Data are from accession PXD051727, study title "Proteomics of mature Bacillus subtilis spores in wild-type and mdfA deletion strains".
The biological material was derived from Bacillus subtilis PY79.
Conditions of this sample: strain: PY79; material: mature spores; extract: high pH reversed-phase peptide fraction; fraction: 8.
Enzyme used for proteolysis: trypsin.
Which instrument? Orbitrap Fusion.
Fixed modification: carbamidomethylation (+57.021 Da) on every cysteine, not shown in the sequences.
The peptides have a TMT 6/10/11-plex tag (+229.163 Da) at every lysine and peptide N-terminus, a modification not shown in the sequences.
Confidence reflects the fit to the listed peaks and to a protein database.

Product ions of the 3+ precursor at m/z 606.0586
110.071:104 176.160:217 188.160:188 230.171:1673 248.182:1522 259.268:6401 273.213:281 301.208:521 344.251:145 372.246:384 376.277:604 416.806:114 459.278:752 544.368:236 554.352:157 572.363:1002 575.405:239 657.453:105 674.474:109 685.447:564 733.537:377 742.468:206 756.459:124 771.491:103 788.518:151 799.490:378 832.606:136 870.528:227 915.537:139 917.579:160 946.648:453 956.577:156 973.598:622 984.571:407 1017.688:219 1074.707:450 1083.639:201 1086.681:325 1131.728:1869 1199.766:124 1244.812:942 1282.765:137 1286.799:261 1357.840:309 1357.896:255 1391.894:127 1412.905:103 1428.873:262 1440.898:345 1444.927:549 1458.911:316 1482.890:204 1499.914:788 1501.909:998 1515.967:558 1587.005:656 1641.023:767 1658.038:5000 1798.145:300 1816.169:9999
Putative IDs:
- AASLIGGANVKK, firm
Mods: only the fixed ones | Formula: C73[13C]12H149N18[15N]3O21 | Calculated mass: 1815.1551 Da | Intensity explained: 54% | Bonds covered: 11 of 11 | Taxon: Bacillus subtilis | Measured neutral mass: 1815.154 Da | Order not fixed by the main ion series: none
Fragment assignments:
  230.171 intact tag
  273.213 a1
  301.208 b1
  344.251 a2
  372.246 b2
  376.277 y1
  416.806 y3^2+
  459.278 b3
  544.368 a4
  554.352 b4-H2O
  572.363 b4
  657.453 a5
  685.447 b5
  733.537 y2
  742.468 b6
  771.491 a7
  799.490 b7
  832.606 y3
  870.528 b8
  946.648 y4
  956.577 a9
  984.571 b9
  1017.688 y5
  1074.707 y6
  1083.639 b10
  1131.728 y7
  1244.812 y8
  1357.896 y9
  1412.905 a11
  1440.898 b11
  1444.927 y10
  1515.967 y11
  1816.169 p